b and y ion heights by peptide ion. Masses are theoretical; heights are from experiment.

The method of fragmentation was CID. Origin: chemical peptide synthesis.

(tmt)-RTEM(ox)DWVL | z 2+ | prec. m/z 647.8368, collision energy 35
439.72 27 b(5)^2
532.76 11 b(6)^2
582.29 14 b(7)^2
616.36 100 b(3)
878.42 2 b(5)
1064.50 1 b(6)

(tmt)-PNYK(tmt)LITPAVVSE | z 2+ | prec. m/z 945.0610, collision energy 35
441.27 1 b(2)
594.38 26 b(6)^2
601.32 9 y(6)
604.33 2 b(3)
644.91 45 b(7)^2
693.43 3 b(8)^2
702.37 5 y(7)
728.95 90 b(9)^2
778.48 100 b(10)^2
815.45 1 y(8)
828.02 66 b(11)^2
871.53 40 b(12)^2
928.53 1 y(9)
961.59 5 b(4)
1074.67 10 b(5)
1187.76 24 b(6)
1285.79 2 y(10)
1288.80 32 b(7)
1456.89 2 b(9)
1555.96 2 b(10)

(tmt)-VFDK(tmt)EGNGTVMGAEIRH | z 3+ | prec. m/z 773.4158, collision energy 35
329.24 4 b(1)
425.26 22 y(3)
456.74 1 y(8)^2
474.80 6 b(4)^2
476.31 4 b(2)
535.77 4 y(10)^2
539.32 13 b(5)^2
554.30 4 y(4)
567.83 6 b(6)^2
591.33 43 b(3)
592.80 10 y(11)^2
621.31 1 y(12)^2
624.85 12 b(7)^2
625.34 10 y(5)
653.36 10 b(8)^2
682.36 20 y(6)
685.83 7 y(13)^2
703.89 36 b(9)^2
753.42 35 b(10)^2
813.40 16 y(7)
818.94 23 b(11)^2
847.45 13 b(12)^2
864.46 65 y(14)^2
882.97 20 b(13)^2
912.47 12 y(8)
921.97 7 y(15)^2
947.49 100 b(14)^2
948.59 22 b(4)
995.50 28 y(16)^2
1004.03 14 b(15)^2
1013.52 17 y(9)
1070.54 10 y(10)
1077.63 3 b(5)
1082.09 74 b(16)^2
1134.66 1 b(6)
1184.58 1 y(11)
1241.61 6 y(12)

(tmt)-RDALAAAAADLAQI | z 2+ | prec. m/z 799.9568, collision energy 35
449.77 5 b(7)^2
485.29 8 b(8)^2
501.30 6 b(2)
520.81 6 b(9)^2
572.34 1 b(3)
578.32 100 b(10)^2
634.86 28 b(11)^2
670.38 34 b(12)^2
685.42 4 b(4)
734.41 38 b(13)^2
756.46 5 b(5)
827.49 6 b(6)
898.53 7 b(7)
969.57 6 b(8)
1040.60 5 b(9)
1155.63 11 b(10)
1268.72 5 b(11)
1339.75 12 b(12)

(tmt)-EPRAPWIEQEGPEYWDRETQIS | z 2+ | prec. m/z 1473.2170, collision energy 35
612.37 2 b(3)
683.40 2 b(4)
733.38 23 y(6)
848.41 1 y(7)
874.94 2 b(13)^2
966.54 1 b(6)
1034.49 3 y(8)
1079.62 5 b(7)
1107.03 2 b(16)^2
1167.54 2 y(19)^2
1185.08 6 b(17)^2
1197.55 12 y(9)
1208.66 16 b(8)
1245.59 2 y(20)^2
1249.60 4 b(18)^2
1294.11 100 y(21)^2
1300.12 2 b(19)^2
1326.60 1 y(10)
1336.72 6 b(9)
1364.15 7 b(20)^2
1420.70 11 b(21)^2
1423.65 5 y(11)
1480.67 6 y(12)
1522.79 2 b(11)
1609.71 1 y(13)
1737.77 5 y(14)
1748.88 8 b(13)
1866.81 1 y(15)
1911.94 1 b(14)

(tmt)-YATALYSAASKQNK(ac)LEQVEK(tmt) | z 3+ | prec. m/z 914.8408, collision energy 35
302.70 1 y(3)^2
366.73 2 y(4)^2
376.28 63 y(1)
393.23 5 b(1)
431.25 5 y(5)^2
464.27 7 b(2)
487.79 13 y(6)^2
505.32 73 y(2)
565.32 11 b(3)
572.84 8 y(7)^2
604.39 45 y(3)
629.86 5 y(8)^2
636.36 19 b(4)
678.87 8 b(11)^2
693.89 8 y(9)^2
732.45 52 y(4)
742.90 17 b(12)^2
749.44 18 b(5)
757.94 10 y(10)^2
799.92 17 b(13)^2
801.46 17 y(11)^2
836.98 19 y(12)^2
861.49 97 y(5)
872.49 100 y(13)^2
884.98 74 b(14)^2
916.01 2 y(14)^2
941.52 63 b(15)^2
974.57 51 y(6)
997.54 15 y(15)^2
999.53 13 b(7)
1006.04 21 b(16)^2
1054.08 6 y(16)^2
1070.57 51 b(8)
1089.60 15 y(17)^2
1119.60 95 b(18)^2
1140.13 7 y(18)^2
1141.61 7 b(9)
1144.68 15 y(7)
1175.64 15 y(19)^2
1184.12 26 b(19)^2
1228.64 8 b(10)
1258.72 17 y(8)
1356.74 15 b(11)
1386.78 20 y(9)
1484.79 11 b(12)
1598.84 9 b(13)
1601.91 2 y(11)
1672.94 27 y(12)
1768.94 2 b(14)
1882.03 1 b(15)

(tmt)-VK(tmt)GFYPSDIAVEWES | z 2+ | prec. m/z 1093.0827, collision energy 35
329.24 1 b(1)
619.37 3 b(7)^2
649.28 1 y(5)
676.88 30 b(8)^2
686.50 3 b(2)
720.32 2 y(6)
733.43 26 b(9)^2
768.94 52 b(10)^2
818.48 34 b(11)^2
833.40 4 y(7)
883.00 100 b(12)^2
890.59 12 b(4)
948.43 2 y(8)
976.04 27 b(13)^2
1035.46 4 y(9)
1040.56 64 b(14)^2
1053.65 26 b(5)
1132.52 5 y(10)
1237.73 2 b(7)
1295.58 2 y(11)
1352.76 14 b(8)
1465.85 8 b(9)
1536.88 7 b(10)
1635.95 8 b(11)
1764.99 3 b(12)

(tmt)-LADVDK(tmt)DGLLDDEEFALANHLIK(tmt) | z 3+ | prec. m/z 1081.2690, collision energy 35
343.25 19 b(1)
376.28 65 y(1)
414.29 8 b(2)
489.36 54 y(2)
529.32 58 b(3)
554.86 15 y(8)^2
602.44 38 y(3)
608.35 96 b(7)^2
628.39 15 b(4)
636.86 4 b(8)^2
692.91 8 y(10)^2
693.41 23 b(9)^2
739.50 54 y(4)
743.41 85 b(5)
749.95 15 b(10)^2
757.43 19 y(11)^2
807.46 88 b(11)^2
814.95 12 y(12)^2
853.55 50 y(5)
864.97 58 b(12)^2
924.58 69 y(6)
929.00 15 y(14)^2
929.50 19 b(13)^2
985.54 35 y(15)^2
994.02 69 b(14)^2
1014.05 77 y(16)^2
1037.67 96 y(7)
1067.55 42 b(15)^2
1100.67 8 b(6)
1103.07 81 b(16)^2
1108.70 19 y(8)
1159.61 58 b(17)^2
1195.13 27 b(18)^2
1215.70 88 b(7)
1250.20 77 y(18)^2
1252.15 19 b(19)^2
1255.77 38 y(9)
1272.72 8 b(8)
1307.71 12 y(19)^2
1320.68 58 b(20)^2
1357.24 65 y(20)^2
1377.22 50 b(21)^2
1384.81 38 y(10)
1414.76 8 y(21)^2
1433.77 100 b(22)^2
1450.28 19 y(22)^2
1498.89 12 b(10)
1513.86 31 y(11)
1613.92 19 b(11)
1628.88 31 y(12)
1728.94 12 b(12)
1743.91 4 y(13)
1857.98 8 b(13)
1987.03 15 b(14)

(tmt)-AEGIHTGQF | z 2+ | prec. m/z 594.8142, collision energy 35
294.14 3 y(2)
301.21 1 b(1)
351.17 1 y(3)
369.21 15 b(5)^2
419.73 23 b(6)^2
430.25 5 b(2)
448.25 13 b(7)^2
452.21 6 y(4)
487.27 9 b(3)
512.27 100 b(8)^2
589.27 1 y(5)
600.36 16 b(4)
737.41 36 b(5)
759.38 2 y(7)
838.46 6 b(6)
895.48 7 b(7)

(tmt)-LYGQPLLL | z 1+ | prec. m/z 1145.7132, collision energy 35
343.25 4 b(1)
455.32 3 y(4)
506.32 15 b(2)
563.34 14 b(3)
691.40 99 b(4)
788.45 6 b(5)
803.47 2 y(7)
901.53 54 b(6)
1014.62 100 b(7)